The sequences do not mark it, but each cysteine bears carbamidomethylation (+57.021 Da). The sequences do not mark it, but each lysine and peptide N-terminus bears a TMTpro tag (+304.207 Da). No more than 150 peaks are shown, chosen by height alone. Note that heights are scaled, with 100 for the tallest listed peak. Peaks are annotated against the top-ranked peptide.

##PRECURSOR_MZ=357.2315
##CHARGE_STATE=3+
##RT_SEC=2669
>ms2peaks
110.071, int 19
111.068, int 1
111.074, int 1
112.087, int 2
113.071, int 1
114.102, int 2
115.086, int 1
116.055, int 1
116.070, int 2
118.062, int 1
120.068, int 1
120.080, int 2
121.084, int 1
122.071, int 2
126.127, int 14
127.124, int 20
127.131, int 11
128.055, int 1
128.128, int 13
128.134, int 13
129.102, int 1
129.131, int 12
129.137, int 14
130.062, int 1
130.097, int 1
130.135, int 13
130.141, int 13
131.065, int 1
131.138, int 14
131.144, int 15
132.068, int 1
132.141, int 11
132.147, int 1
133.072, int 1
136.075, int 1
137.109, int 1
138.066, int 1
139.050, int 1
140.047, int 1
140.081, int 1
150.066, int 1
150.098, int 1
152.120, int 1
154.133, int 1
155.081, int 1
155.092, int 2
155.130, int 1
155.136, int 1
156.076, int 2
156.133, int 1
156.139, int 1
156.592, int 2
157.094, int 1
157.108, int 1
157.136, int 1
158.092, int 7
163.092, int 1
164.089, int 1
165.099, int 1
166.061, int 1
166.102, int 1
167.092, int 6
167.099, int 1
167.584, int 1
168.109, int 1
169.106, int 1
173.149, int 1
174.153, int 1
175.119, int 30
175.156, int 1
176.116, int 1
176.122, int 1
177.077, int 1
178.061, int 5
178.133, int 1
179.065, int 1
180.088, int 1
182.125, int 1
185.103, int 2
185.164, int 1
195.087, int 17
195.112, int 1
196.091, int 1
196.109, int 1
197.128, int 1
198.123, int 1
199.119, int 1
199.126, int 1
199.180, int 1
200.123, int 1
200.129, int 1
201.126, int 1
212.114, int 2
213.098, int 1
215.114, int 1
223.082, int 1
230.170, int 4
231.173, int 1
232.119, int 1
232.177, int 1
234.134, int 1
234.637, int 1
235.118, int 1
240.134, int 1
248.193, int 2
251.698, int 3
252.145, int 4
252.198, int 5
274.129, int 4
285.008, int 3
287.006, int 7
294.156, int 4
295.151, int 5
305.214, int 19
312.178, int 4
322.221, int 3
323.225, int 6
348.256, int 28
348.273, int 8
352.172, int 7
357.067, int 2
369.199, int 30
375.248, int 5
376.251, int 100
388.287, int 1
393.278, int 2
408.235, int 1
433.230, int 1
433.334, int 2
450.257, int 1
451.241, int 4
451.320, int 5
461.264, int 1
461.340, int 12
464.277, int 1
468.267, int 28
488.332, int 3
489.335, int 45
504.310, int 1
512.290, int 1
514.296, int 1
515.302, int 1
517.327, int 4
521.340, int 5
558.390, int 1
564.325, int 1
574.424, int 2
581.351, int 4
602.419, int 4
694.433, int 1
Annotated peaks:
110.071 imm. H
111.074 imm. H M+1
112.087 imm. R-NH3
126.127 tag reporter
127.124 tag reporter
127.131 tag reporter
128.128 tag reporter
128.134 tag reporter
129.131 tag reporter
129.137 tag reporter
130.135 tag reporter
130.141 tag reporter
131.138 tag reporter
131.144 tag reporter
132.141 tag reporter
132.147 tag reporter
156.592 y2++
157.094 y2++ M+1
157.108 y1-H2O
158.092 y1-NH3
167.092 GH-CO internal
175.119 y1
176.122 y1 M+1
185.103 y3++
195.087 GH internal
196.091 GH internal M+1
294.156 VGH internal
295.151 y2-NH3
305.214 tag ion
312.178 y2
348.256 a1
352.172 y3-NH3
369.199 y3
376.251 b1
450.257 y4-H2O
451.241 y4-NH3
461.340 a2
468.267 y4
489.335 b2
564.325 y5-NH3
574.424 a3
581.351 y5
602.419 b3
694.433 y6
Top hit: ALIVGHR
Probability: 0.99
Mods: only the fixed ones
Precursor mass error: -0.2 ppm
Matched intensity: 79%
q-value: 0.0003
Protein match: Large ribosomal subunit protein uL14m (Mrpl14, Q9D1I6)
Protein positions: 84-90
Order taken from the database: none

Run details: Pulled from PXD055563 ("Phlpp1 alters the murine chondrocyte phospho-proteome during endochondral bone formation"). Source species: Mus musculus. Digest: trypsin. Instrument: Orbitrap Fusion Lumos.